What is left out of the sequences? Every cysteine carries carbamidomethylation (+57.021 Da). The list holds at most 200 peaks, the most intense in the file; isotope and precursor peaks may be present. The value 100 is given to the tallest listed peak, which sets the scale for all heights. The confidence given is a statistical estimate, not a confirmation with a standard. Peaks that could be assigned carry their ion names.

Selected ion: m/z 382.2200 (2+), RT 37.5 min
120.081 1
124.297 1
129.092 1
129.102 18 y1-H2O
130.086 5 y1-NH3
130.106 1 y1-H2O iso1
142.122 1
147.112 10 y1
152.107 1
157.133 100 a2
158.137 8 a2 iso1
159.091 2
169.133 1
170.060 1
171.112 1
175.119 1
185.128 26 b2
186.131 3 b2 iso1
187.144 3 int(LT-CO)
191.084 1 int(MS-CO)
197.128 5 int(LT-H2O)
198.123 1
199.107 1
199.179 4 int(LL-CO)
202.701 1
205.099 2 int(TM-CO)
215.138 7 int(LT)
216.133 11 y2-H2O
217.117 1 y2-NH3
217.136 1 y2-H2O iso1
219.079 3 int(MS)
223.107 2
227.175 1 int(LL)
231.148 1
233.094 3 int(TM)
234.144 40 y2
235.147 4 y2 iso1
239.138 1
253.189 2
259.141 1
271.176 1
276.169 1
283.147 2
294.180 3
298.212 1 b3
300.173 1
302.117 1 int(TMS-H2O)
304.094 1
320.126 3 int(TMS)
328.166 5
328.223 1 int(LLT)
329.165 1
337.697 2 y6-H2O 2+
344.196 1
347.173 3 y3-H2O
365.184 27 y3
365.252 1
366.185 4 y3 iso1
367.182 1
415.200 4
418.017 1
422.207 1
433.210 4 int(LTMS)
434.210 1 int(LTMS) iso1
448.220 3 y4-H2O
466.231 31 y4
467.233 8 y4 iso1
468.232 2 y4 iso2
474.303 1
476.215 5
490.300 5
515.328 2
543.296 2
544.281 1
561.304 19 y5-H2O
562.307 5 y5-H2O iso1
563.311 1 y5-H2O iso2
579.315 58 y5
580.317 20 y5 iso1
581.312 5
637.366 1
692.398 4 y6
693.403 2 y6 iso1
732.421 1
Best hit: ALLTMSK
How sure: 99%
Mods: none
Chemical formula: C33H62N8O10S
Explained intensity: 88%
Cleavages seen: 6 of 6
Source protein: Peptidyl-prolyl cis-trans isomerase FKBP3 (FKBP3, Q00688)

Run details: The sample is from Homo sapiens. Fragmentation was done with HCD.